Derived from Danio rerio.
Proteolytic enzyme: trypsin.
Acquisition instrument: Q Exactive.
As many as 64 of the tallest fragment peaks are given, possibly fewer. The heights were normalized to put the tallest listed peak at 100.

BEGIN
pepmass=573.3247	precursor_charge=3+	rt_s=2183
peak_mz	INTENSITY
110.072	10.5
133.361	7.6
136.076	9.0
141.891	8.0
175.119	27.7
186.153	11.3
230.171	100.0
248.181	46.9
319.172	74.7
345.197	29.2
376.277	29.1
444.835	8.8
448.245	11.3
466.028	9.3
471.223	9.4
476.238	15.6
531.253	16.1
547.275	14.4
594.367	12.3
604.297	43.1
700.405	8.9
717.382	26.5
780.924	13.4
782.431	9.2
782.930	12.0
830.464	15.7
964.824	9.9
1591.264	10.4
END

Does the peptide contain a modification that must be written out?
Yes, report a TMT 6/10/11-plex tag on the N-terminus and a TMT 6/10/11-plex tag on K7.

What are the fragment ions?
175.119 = y1 | 230.171 = intact tag | 319.172 = y3 | 345.197 = b1 | 448.245 = a2 | 476.238 = b2 | 531.253 = y5 | 547.275 = b3 | 594.367 = b7++ | 604.297 = b4 | 700.405 = b9++ | 717.382 = b5 | 830.464 = b6

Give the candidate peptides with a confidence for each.
* (+229.16)-DMAGLLK(+229.16)PDSGR (confidence 99%)

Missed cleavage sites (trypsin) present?
Zero.